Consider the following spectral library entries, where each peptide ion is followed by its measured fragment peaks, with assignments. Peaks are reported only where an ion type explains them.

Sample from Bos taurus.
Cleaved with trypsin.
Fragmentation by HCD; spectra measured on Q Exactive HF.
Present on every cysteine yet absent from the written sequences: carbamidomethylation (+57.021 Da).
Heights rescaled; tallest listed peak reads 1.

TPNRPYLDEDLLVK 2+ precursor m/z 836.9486
147.113 | 0.99 <y1>
171.112 | 0.15 <a2>
199.108 | 0.17 <b2>
199.180 | 0.16 <int. LL-CO>
201.123 | 0.19 <int. LD-CO>
227.176 | 0.15 <int. LL>
229.118 | 0.11 <int. LD>
246.181 | 1.00 <y2>
359.263 | 0.25 <y3>
469.249 | 0.11 <b4>
472.352 | 0.40 <y4>
601.280 | 0.16 <b10 2+>
657.815 | 0.16 <b11 2+>
716.419 | 0.21 <y6>
957.460 | 0.30 <b8>
1201.538 | 0.39 <b10>
1314.625 | 0.33 <b11>
1427.702 | 0.36 <b12>
1526.771 | 0.21 <b13>
Confidence: very strong, 99%

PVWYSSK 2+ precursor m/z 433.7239
147.112 | 0.52 <y1>
159.091 | 0.37 <imm(W)>
169.133 | 1.00 <a2>
197.128 | 0.24 <b2>
234.146 | 0.11 <y2>
321.179 | 0.27 <y3>
484.244 | 0.25 <y4>
670.319 | 0.47 <y5>
769.388 | 0.18 <y6>
Confidence: very strong, 99%